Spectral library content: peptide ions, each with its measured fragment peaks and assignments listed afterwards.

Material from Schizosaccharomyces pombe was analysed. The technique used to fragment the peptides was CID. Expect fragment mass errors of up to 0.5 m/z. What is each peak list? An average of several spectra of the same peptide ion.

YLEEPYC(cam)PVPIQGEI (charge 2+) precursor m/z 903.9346
[339.30 2]
[406.10 3] = b3
[446.30 3]
[446.90 2]
[507.30 2]
[525.30 7]
[535.10 19] = b4
[638.30 3] = y6-18
[656.40 66] = y6
[657.40 8] = y6 iso1
[674.20 2]
[675.20 3]
[685.20 3]
[697.50 2]
[720.20 2]
[721.20 2]
[722.40 3]
[723.40 4]
[738.20 2]
[772.50 4]
[793.10 2]
[795.20 33] = b6
[796.30 5] = b6 iso1
[797.60 3]
[801.70 2]
[802.80 2]
[805.40 4]
[811.50 4]
[812.50 3]
[822.30 2]
[825.80 4]
[827.50 2]
[828.60 2]
[830.30 2]
[831.70 2]
[834.90 2]
[837.10 3]
[838.20 9]
[838.80 5]
[839.60 4]
[840.50 2]
[844.00 3]
[845.50 2]
[850.20 5]
[851.40 3]
[852.50 18] = y8
[853.30 2]
[855.30 2]
[856.40 3]
[857.60 2]
[860.50 2]
[864.10 6]
[868.50 6]
[870.20 2]
[871.80 3]
[873.40 3]
[874.40 4]
[881.90 2]
[883.60 3]
[885.10 10]
[886.50 14]
[887.70 4]
[924.60 2]
[933.50 5]
[937.30 3] = b7-18
[950.50 2]
[955.50 16]
[956.40 3]
[1011.70 4]
[1012.40 36] = y9
[1013.50 8] = y9 iso1
[1016.40 4]
[1035.50 3]
[1099.60 3]
[1106.70 2]
[1112.00 4]
[1122.50 3]
[1132.70 2]
[1141.40 4]
[1151.20 100] = b9
[1152.50 20]
[1163.50 4]
[1193.50 2]
[1241.20 2]
[1242.10 2]
[1247.20 3]
[1249.10 6]
[1270.30 2]
[1272.50 44] = y11
[1273.60 11] = y11 iso1
[1277.20 4]
[1334.50 3]
[1361.50 14] = b11
[1362.30 5] = b11 iso1
[1401.50 12] = y12
[1402.20 3]
[1489.60 10] = b12
[1490.60 3] = b12 iso1
[1546.60 2] = b13
[1614.70 3]
ID confidence: 0.99

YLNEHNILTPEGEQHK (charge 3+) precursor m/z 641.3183
[249.20 5] = a2
[277.10 4] = b2
[394.50 4]
[395.30 5]
[403.80 16]
[404.50 5]
[412.80 68] = y7^2
[413.40 17]
[420.10 6]
[428.90 11]
[434.30 5]
[443.10 5]
[463.20 24] = y8^2
[464.00 4]
[470.50 5]
[476.90 7]
[484.50 7]
[485.50 12]
[490.90 5]
[493.40 6]
[499.30 7]
[511.60 5]
[518.40 4]
[520.00 5]
[527.20 9]
[528.40 6]
[532.40 6]
[536.00 15]
[536.40 5]
[541.00 19] = b9-18^2 or y4
[541.80 14]
[543.50 7]
[549.60 23] = b9^2 or y14^3
[550.40 8]
[567.50 4]
[576.50 4]
[580.30 7]
[581.30 4]
[586.60 6]
[588.20 4]
[589.30 6]
[590.10 4]
[591.00 4]
[592.60 4]
[598.30 19] = y5 or b10^2
[599.30 7]
[605.10 19]
[606.30 23]
[608.20 6]
[609.90 9]
[615.40 8]
[619.40 7]
[623.10 25]
[624.20 11]
[626.60 10]
[629.90 36]
[678.40 5]
[684.60 4]
[692.80 6]
[693.50 4]
[702.20 9] = y12^2
[709.40 6]
[727.40 8] = y6
[747.10 4]
[748.40 4]
[757.50 5]
[761.80 4]
[789.30 5]
[797.40 5]
[805.70 6]
[806.40 11] = y7-18
[807.50 4] = y7-18 iso1
[814.70 12]
[823.50 28] = y14^2
[824.40 100] = y7
[825.30 36] = y7 iso1
[826.40 8]
[867.30 4]
[867.90 4]
[879.50 4]
[880.30 5]
[884.40 17] = b7
[885.50 12] = b7 iso1
[888.50 8] = b15^2
[889.80 5]
[907.40 4]
[925.30 23] = y8
[926.40 10] = y8 iso1
[967.40 4]
[968.40 5]
[985.40 9]
[986.30 5]
[997.40 18] = b8
[998.40 7] = b8 iso1
[1038.50 4] = y9
[1080.50 12] = b9-18
[1081.60 9] = b9-18 iso1
[1098.50 29] = b9
[1099.50 14] = b9 iso1
[1100.50 5]
ID confidence: 0.99